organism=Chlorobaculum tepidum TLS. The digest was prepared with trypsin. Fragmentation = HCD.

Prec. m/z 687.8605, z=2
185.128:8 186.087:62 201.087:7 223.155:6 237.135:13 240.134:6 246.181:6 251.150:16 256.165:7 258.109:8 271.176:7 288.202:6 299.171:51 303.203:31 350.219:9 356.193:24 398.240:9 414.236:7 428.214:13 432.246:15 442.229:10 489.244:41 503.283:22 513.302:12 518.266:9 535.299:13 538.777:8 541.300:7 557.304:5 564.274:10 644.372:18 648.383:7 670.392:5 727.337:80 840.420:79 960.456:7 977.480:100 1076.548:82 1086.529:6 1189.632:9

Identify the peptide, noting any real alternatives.
  NAIVHLYNSTSR (near certain)

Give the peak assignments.
  185.128 internal AI
  186.087 b2
  223.155 internal HL-CO
  237.135 internal VH
  251.150 internal HL
  271.176 a3
  299.171 b3
  350.219 internal IVH
  398.240 b4
  489.244 y8 2+
  535.299 b5
  538.777 y9 2+
  564.274 y5
  648.383 b6
  727.337 y6
  840.420 y7
  960.456 y8-NH3
  977.480 y8
  1076.548 y9
  1189.632 y10

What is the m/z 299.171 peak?
The signal at m/z 299.171 is annotated b3: the first 3 residues (NAI), charge 1+.

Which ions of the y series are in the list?
y5, y6, y7, y8, y9 and y10.

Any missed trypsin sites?
There are none.